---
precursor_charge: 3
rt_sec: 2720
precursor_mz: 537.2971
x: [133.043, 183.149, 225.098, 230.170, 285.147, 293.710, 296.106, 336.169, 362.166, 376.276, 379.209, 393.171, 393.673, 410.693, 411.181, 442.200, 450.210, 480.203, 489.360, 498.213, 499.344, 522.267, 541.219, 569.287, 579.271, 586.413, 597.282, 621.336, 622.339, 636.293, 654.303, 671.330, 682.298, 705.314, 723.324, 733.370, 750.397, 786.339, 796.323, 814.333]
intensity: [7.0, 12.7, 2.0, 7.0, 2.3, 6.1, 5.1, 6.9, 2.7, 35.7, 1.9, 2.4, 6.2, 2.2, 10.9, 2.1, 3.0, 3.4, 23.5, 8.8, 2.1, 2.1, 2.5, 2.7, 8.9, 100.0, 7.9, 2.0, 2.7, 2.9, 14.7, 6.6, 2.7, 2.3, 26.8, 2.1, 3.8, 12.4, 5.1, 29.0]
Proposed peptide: C(+57.02)LHSVGC(+57.02)PLPLK(+229.16)
Confidence in the match: 0.99
Modified residues: carbamidomethylation on C1, carbamidomethylation on C7 and a TMT 6/10/11-plex tag on K12; Formula: C68[13C]4H121N18[15N]O18S2; Error: +0.7 ppm; Share of listed intensity explained: 74%; Bonds covered: 8 of 11; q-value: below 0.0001; Measured neutral mass: 1608.869 Da; Stretches of unproven order: C1-H3, P8-L9
Ion assignments: 133.043 a1; 225.098 internal HS; 230.170 intact tag; 293.710 y3++; 376.276 y1; 393.171 b3-H2O; 411.181 b3; 480.203 b4-H2O; 489.360 y2; 498.213 b4; 569.287 a5; 579.271 b5-H2O; 586.413 y3; 597.282 b5; 636.293 b6-H2O; 654.303 b6; 786.339 a7; 796.323 b7-H2O; 814.333 b7

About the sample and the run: The sample analysed here came from Mus musculus. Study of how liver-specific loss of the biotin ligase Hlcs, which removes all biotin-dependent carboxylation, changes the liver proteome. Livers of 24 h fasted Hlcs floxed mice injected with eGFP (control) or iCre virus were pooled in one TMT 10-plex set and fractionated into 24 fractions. Sample conditions: run type: fraction series; material: liver; genotype: Hlcs floxed; time: 24 h fasted; tmt mix: eGFP-injected control and iCre-injected Hlcs liver knockout; fraction: 3. Proteins were digested with trypsin. Fragment spectra were generated by HCD and measured on Orbitrap Fusion Lumos.